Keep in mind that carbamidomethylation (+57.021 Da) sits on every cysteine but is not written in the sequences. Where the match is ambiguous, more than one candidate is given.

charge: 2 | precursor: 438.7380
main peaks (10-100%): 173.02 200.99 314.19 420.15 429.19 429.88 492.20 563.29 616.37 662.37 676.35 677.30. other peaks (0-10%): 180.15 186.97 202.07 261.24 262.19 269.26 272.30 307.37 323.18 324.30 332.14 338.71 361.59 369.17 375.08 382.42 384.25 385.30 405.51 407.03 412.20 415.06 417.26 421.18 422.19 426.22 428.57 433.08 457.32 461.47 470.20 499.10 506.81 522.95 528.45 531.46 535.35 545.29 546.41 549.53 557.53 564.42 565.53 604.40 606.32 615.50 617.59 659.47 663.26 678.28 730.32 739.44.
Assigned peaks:
173.02 → a(2)+
200.99 → b(2)+
369.17 → b(4)-NH3+
420.15 → y(3)+
429.88 → precursor-H2O++
457.32 → b(5)+
676.35 → y(6)+
677.30 → y(6)+ isotope
730.32 → b(7)+
Proposed peptides:
1. TVANACIK: likely
Neutral mass: 875.461 Da

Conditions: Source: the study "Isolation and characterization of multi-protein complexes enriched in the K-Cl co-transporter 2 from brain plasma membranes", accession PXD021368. Organism: Mus musculus. Experimental condition: material: forebrain plasma membrane. Data were collected on LTQ Orbitrap Velos. MS2 resolution: low (0.5 m/z tolerance).